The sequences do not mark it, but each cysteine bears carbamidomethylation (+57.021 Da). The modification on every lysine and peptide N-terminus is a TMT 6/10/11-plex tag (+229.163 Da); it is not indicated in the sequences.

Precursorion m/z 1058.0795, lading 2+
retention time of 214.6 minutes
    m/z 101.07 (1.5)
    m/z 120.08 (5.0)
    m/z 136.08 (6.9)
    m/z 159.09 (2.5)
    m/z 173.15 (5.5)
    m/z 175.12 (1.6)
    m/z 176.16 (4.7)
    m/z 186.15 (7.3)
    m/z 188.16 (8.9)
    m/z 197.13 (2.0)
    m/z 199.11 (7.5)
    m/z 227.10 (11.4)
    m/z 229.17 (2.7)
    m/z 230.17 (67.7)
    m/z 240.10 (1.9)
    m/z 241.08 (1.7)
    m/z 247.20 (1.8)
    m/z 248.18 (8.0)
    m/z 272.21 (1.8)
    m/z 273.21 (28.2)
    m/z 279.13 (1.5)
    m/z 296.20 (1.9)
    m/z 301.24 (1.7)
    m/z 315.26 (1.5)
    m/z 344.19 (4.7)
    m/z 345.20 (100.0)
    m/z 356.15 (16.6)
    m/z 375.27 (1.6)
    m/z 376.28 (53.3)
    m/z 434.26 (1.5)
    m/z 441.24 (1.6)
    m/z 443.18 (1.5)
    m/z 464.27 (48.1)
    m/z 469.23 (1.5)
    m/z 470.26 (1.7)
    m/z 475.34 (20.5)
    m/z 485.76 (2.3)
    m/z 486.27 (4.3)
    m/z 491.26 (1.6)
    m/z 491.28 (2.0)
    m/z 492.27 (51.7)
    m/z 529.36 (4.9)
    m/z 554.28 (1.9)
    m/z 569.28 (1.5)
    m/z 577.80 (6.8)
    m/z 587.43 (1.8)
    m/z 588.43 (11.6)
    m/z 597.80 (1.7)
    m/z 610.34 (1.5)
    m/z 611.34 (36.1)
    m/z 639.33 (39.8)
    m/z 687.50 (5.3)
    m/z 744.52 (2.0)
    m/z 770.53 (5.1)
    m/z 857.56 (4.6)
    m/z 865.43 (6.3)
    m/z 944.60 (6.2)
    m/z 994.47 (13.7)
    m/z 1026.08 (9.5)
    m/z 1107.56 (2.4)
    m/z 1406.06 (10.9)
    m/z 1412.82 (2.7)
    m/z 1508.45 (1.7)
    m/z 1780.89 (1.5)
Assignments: 120.08 is imm(F), 199.11 is internal PE-CO, 227.10 is internal PE, 230.17 is tag ion, 345.20 is b1, 356.15 is internal PEE, 376.28 is y1, 464.27 is a2, 469.23 is internal PEEI, 475.34 is y2, 492.27 is b2, 588.43 is y3, 611.34 is a3, 639.33 is b3, 687.50 is y4, 770.53 is y5-CH4SO, 857.56 is y6-CH4SO, 865.43 is b5, 944.60 is y7-CH4SO, 994.47 is b6, 1026.08 is parent-CH4SO(2+), 1107.56 is b7, 1412.82 is y11-CH4SO
Peptide call: DFFPEEISSM(ox)VLVK
Match probability: 0.99
Modifications: oxidation on M10
Elemental formula: C92[13C]8H157N17[15N]2O28S
Precursor mass error: +3.3 ppm
Explained intensity: 78%
Cleavages seen: 10 of 13
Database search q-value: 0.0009
Stretches of unproven order: P4-E5, S8-M10

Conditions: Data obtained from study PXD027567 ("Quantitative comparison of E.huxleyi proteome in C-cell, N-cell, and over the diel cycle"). The origin of the sample is Emiliania huxleyi. Proteins were digested with trypsin. Recorded with HCD fragmentation (instrument: Q Exactive HF).